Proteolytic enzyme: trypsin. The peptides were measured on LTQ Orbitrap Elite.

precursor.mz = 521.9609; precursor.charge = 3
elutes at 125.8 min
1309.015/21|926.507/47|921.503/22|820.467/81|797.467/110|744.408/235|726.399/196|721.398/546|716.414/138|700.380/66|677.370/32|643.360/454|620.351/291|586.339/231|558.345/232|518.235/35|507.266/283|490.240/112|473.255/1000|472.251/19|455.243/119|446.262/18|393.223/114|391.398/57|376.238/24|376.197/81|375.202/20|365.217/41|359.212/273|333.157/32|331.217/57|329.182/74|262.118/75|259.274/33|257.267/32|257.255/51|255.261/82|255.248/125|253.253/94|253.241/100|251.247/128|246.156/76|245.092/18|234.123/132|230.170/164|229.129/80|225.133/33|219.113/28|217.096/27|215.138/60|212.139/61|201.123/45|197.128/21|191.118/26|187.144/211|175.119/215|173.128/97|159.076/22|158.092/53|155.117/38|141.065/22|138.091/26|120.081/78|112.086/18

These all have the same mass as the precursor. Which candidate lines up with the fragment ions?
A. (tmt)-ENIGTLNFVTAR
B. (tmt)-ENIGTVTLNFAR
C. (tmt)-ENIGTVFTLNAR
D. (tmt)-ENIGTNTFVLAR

Candidate B, (tmt)-ENIGTVTLNFAR. b and y ions matched: 9 for A, 12 for B, 10 for C and 9 for D.

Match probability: 99%
Peak labels: 473.255 (b2), 721.398 (y6), 643.360 (b4), 620.351 (y5), 507.266 (y4), 359.212 (b1), 744.408 (b5), 558.345 (a3), 586.339 (b3), 175.119 (y1), 187.144 (internal-TL-CO), 726.399 (b5-H2O), 230.170 (tag ion), 716.414 (a5), 234.123 (internal-NF-CO), 455.243 (b2-H2O), 393.223 (y3), 490.240 (y4-NH3), 173.128 (internal-TV-CO), 376.197 (y3-NH3), 820.467 (y7), 229.129 (y2-NH3), 120.081 (imm. F), 246.156 (y2), 262.118 (internal-NF), 329.182 (internal-TLN), 215.138 (internal-TL), 331.217 (a1), 158.092 (y1-NH3), 926.507 (b7-H2O), 201.123 (internal-TV), 333.157 (internal-NFA), 219.113 (internal-FA), 191.118 (internal-FA-CO), 141.065 (internal-GT-H2O), 159.076 (internal-GT), 197.128 (internal-TL-H2O), 375.202 (internal-LNF), 112.086 (imm. R-NH3)